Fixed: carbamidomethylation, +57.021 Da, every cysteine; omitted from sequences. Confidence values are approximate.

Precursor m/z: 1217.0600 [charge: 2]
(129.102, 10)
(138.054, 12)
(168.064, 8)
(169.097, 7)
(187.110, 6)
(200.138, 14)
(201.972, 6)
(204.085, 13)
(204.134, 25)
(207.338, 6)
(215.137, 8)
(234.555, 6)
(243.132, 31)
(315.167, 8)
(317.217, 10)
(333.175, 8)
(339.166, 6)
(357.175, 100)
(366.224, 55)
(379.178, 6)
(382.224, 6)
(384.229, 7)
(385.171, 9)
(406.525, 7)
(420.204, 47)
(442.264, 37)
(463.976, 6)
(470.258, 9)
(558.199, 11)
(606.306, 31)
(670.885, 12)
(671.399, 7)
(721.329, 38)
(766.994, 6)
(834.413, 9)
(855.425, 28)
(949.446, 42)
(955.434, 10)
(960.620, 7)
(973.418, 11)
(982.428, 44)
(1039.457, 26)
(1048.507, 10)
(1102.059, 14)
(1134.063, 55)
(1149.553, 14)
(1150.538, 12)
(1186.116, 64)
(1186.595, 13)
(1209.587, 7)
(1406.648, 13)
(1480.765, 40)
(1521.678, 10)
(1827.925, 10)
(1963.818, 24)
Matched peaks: 357.175 b3; 420.204 y4; 982.428 y18++; 949.446 y9; 721.329 y7; 442.264 a4; 243.132 b2; 606.306 y6; 204.134 y2; 1149.553 y11; 1406.648 y13; 558.199 int PDTED; 973.418 y18-H2O++; 1048.507 y10; 1521.678 y14; 129.102 y1-H2O; 470.258 b4; 834.413 y8; 215.137 a2; 333.175 y3; 315.167 y3-H2O; 339.166 b3-H2O; 187.110 y2-NH3
Call: LENLPDTEDQETVDIN[Deamidated]SVSEGK 99%
PTMs: deamidation on N16
Chemical formula: C100H161N25O45
Calculated monoisotopic mass: 2432.1078 Da
Explained intensity: 51%
Backbone bonds with an ion: 14 of 21
Protein match: STE20-like serine/threonine-protein kinase (SLK, Q9H2G2)
Protein positions: 430-451
Taxon: Homo sapiens
Observed mass: 2432.105 Da

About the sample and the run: The analysed material came from Homo sapiens. Sample details: extract: multidrug inhibitor bead kinase enrichment; method: 2 m monolithic silica-C18 column, Q Exactive. Digestion protease: trypsin. Fragmentation used: HCD.